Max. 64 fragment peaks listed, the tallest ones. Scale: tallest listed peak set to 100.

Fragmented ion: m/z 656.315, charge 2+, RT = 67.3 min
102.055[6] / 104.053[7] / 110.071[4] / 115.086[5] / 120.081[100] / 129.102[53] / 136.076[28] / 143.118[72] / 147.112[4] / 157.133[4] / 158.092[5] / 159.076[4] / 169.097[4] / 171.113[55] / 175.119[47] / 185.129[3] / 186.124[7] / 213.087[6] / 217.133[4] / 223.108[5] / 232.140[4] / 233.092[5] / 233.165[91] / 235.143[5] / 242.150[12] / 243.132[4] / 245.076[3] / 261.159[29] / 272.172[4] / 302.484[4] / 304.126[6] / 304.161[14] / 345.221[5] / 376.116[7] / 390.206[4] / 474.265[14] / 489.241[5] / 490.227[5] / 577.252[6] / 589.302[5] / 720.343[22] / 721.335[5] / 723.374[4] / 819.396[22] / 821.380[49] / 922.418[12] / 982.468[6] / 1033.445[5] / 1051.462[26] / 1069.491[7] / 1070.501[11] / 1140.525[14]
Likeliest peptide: FIETPFSGEER (prob. 99%)
Mods: none; Chemical formula: C59H86N14O20; Theoretical neutral mass: 1310.6143 Da; Cleavages seen: 7 of 10; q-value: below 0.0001; Measured neutral mass: 1310.615 Da; Order taken from the database: F1-I2, P5-F6, G8-E9
Annotation:
  175.12 y1 +R
  304.16 y2 +E
  490.23 y4 +GE
  577.25 y5 +S
  821.38 y7 +PF
  922.42 y8 +T
  1051.46 y9 +E
  261.16 b2 +FI
  390.21 b3 +E
  158.09 y1-NH3
  1033.45 y9-H2O
  233.17 a2
  243.13 int IE
  102.06 immonium E
  120.08 immonium F
Further peaks fit a co-eluting peptide: AVASYVMDEVAR, 2+, precursor 655.82. Ions: b2 171.11, b3 242.15, y3 345.22, y4 474.27, y8 982.47, y9 1069.49

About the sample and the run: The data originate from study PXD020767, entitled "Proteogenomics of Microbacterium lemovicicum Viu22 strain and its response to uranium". This sample is of Microbacterium sp. LEw-1055 origin. The digestion used trypsin. Data were collected on Q Exactive HF.